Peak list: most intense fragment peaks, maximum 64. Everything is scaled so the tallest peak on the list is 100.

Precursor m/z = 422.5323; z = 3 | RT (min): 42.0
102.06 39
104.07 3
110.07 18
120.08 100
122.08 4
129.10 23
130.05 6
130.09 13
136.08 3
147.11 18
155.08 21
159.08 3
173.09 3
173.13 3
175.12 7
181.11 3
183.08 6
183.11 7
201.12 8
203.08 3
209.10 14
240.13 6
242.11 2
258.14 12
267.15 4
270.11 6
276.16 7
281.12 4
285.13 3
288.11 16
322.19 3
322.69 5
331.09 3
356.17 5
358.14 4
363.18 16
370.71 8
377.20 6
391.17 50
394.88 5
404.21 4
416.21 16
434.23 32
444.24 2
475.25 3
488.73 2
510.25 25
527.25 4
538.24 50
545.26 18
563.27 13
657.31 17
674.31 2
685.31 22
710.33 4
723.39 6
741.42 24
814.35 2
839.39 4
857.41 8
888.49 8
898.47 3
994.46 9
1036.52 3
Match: EAAHFFEGTEK (confidence 0.99)
Formula: C57H80N14O19 | Mass error: +2.1 ppm | Backbone bonds with an ion: 8 of 10 | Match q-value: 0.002 | Protein: S-adenosylmethionine decarboxylase proenzyme (AMD1, P17707) | Location: 2-12 | Protein's organism: Homo sapiens | Measured neutral mass: 1264.575 Da
Identified fragments:
102.06 → a_1
110.07 → imm. H
120.08 → imm. F
129.10 → y_1-18
130.09 → y_1-17
147.11 → y_1
159.08 → GT internal
173.09 → a_2
183.08 → b_2-18
209.10 → y_4-17^2
258.14 → y_2-18
276.16 → y_2
285.13 → HF internal
356.17 → AHF internal
377.20 → y_3
391.17 → b_4-18
416.21 → y_4-18
434.23 → y_4
488.73 → y_8-18^2
538.24 → b_5-18
545.26 → y_5-18
563.27 → y_5
685.31 → b_6-18
710.33 → y_6
814.35 → b_7-18
839.39 → y_7-18
857.41 → y_7
994.46 → y_8

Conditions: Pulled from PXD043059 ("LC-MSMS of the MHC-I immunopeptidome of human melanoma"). The sample was obtained from Homo sapiens. Sample details: extract: MHC class I immunoprecipitated peptides. The peptides were measured without protease digestion. MS/MS acquired on orbitrap.